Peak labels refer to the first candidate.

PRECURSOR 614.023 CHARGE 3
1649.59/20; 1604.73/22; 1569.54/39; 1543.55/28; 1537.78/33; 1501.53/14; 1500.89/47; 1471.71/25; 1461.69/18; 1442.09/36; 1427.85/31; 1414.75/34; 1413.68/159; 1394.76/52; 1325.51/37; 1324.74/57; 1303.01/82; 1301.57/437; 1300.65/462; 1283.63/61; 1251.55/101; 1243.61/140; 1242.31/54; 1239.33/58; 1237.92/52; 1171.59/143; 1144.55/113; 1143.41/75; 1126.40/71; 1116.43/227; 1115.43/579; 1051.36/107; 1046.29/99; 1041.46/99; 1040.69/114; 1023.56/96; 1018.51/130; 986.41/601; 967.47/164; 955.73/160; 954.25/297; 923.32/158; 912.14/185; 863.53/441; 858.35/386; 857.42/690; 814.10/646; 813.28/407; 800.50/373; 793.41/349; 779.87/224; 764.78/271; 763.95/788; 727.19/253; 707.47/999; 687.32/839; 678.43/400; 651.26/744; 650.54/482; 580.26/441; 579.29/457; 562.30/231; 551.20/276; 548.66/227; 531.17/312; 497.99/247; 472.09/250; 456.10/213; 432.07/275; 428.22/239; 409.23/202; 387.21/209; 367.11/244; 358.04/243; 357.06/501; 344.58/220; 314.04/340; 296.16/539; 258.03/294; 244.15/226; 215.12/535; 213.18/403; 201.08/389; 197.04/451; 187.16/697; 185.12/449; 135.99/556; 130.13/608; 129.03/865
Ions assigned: y13²⁺ = 707.47; y6 = 687.32; y14²⁺ = 763.95; y12²⁺ = 651.26; a2 = 187.16; y8 = 857.42; y9 = 986.41; y10 = 1115.43; b3-H2O = 296.16; b2 = 215.12; y12 = 1300.65; b6-H2O = 579.29; b2-H2O = 197.04; y12 iso1 = 1301.57; y15²⁺ = 813.28; y8 iso1 = 858.35; y7 = 800.50; b3 = 314.04; y4 = 531.17; y13³⁺ = 472.09; b8²⁺ or y12-H2O³⁺ = 428.22; y10 iso1 = 1116.43; b4-H2O = 409.23; y13 = 1413.68; y11 = 1243.61; b10 = 1040.69; b10-NH3 = 1023.56; y12-NH3 = 1283.63; y13 iso1 = 1414.75
First choice: ITVIIGKEEGLGVENLR
Conf.: almost certain, 99%
Molecular formula: C81H142N22O26
Calculated monoisotopic mass: 1839.0466 Da
Bonds covered: 11 of 16

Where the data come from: This one is from Xenopus laevis. Experimental condition: material: egg extract; extract: biotinylated H3.3 N-terminal tail peptide pull-down, streptavidin beads. Enzyme used for proteolysis: trypsin. Measured on Orbitrap Fusion (HCD). Fragment masses are of low resolution, good to about 0.5 m/z.